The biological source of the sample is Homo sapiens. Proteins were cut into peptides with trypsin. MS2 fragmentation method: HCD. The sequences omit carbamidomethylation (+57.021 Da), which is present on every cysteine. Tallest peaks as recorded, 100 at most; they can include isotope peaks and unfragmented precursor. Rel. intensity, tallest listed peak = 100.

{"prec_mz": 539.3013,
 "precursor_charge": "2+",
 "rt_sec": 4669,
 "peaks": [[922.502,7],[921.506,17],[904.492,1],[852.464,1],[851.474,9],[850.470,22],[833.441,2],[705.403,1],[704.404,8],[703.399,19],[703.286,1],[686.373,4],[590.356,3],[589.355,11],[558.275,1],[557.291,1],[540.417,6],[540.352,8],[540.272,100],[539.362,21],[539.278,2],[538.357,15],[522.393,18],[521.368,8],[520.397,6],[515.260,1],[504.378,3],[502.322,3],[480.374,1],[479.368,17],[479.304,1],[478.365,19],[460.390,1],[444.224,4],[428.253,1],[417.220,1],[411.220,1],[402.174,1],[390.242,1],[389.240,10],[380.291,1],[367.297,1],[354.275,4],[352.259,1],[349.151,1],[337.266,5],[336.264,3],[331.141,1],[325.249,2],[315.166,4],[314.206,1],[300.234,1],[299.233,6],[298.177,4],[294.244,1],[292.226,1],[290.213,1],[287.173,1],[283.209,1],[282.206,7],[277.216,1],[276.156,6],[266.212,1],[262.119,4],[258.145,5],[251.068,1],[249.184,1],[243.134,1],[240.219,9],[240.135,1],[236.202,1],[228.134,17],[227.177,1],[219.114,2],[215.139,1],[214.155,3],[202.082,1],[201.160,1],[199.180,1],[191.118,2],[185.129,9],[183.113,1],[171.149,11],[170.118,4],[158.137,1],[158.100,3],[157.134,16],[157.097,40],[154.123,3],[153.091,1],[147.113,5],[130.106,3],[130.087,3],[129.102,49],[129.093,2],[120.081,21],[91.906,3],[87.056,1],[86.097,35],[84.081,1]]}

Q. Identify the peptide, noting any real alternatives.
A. (+43.01)-LAFNSLLEK, 0.99

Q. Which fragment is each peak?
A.
mz,ion
84.081,immonium K-17
86.097,immonium L/I
87.056,immonium N
120.081,immonium F
129.102,a1
130.087,y1-17
130.106,a1 isotope
147.113,y1
157.097,b1
158.100,b1 isotope
191.118,internal AF-28
199.180,internal LL-28
202.082,internal NS
215.139,internal LE-28
219.114,internal AF
227.177,internal LL
228.134,b2
243.134,internal LE
258.145,y2-18
262.119,internal FN
276.156,y2
314.206,internal SLL
315.166,internal NSL
331.141,internal FNS-18
349.151,internal FNS
389.240,y3
390.242,y3 isotope
417.220,y7-17^2
428.253,internal NSLL
502.322,y4
589.355,y5
590.356,y5 isotope
686.373,y6-17
703.399,y6
704.404,y6 isotope
705.403,y6 2nd isotope
833.441,y7-17
850.470,y7
851.474,y7 isotope
921.506,y8
922.502,y8 isotope

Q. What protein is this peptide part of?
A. Pre-mRNA-processing factor 40 homolog A (PRPF40A, O75400), residues 719 to 727.

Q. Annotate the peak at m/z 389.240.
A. m/z 389.240 represents y3, namely the last 3 residues (LEK), charge 1+.

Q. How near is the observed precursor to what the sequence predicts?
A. Computed m/z 539.3006, giving +1.3 ppm error.

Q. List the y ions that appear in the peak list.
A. y1, y2, y3, y4, y5, y6, y7 and y8.